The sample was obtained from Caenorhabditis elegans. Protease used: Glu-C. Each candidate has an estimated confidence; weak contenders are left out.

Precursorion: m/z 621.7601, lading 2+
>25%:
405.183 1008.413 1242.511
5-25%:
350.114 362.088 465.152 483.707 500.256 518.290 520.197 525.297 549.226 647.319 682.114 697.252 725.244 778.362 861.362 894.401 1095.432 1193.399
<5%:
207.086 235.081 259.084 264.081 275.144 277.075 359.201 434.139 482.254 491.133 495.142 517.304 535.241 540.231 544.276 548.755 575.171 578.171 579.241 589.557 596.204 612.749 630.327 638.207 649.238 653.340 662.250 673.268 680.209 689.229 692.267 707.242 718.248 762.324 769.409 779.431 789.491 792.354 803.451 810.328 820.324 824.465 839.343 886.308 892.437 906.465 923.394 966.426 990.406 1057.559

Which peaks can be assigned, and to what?
y8: 1008.413
parent: 1242.511
y5: 647.319
b6: 725.244
y6: 778.362
y4: 518.290
a6: 697.252
b8++: 483.707
b7-H2O: 820.324
y8-H2O: 990.406
b6-H2O: 707.242
parent-H2O++: 612.749
b5: 596.204
b8: 966.426

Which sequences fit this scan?
SFDDMELKEE, high, 99%